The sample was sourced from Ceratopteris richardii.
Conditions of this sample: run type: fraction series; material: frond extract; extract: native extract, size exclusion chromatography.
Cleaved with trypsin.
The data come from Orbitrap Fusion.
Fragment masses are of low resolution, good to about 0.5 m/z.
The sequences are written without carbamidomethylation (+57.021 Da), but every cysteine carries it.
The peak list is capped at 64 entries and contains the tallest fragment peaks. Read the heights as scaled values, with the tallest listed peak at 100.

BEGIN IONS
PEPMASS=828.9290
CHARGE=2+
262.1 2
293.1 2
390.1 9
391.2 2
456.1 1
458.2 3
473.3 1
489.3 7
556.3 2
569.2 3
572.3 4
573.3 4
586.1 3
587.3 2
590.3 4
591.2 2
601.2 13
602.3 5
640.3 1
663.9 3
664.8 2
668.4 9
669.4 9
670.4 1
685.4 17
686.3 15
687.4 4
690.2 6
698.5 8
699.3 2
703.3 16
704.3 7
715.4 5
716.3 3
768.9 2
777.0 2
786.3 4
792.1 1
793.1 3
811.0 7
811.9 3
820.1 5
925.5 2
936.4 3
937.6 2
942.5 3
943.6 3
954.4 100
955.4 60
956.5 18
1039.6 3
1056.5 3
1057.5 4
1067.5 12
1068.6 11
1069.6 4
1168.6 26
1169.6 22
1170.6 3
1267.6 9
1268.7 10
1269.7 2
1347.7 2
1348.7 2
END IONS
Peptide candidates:
1. NFQVTLPAANPGHYK, probability 99%
Chemical formula: C76H113N21O21
Theoretical neutral mass: 1655.8420 Da
Mass error: +0.9 ppm
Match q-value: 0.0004
Neutral mass: 1655.843 Da
Stretches of unproven order: N1-F2, P7-A8, P11-H13, Y14-K15
Peak assignments: y9 at 954.4; y9 iso1 at 955.4; y11 at 1168.6; y11 iso1 at 1169.6; b6-H2O at 685.4; b6 at 703.3; y5 at 601.2; y10 at 1067.5; y12 at 1267.6; b3 at 390.1; y13^2+ at 698.5; b6 iso1 at 704.3; b4 at 489.3; y6 at 715.4; y5 iso1 at 602.3; y7 at 786.3; b5 at 590.3; b5-H2O at 572.3; b9 at 942.5; b10-NH3 at 1039.6; y9-H2O at 936.4; b10 at 1056.5; b13 at 1347.7; b13 iso1 at 1348.7; b2 at 262.1; b5 iso1 at 591.2; b3 iso1 at 391.2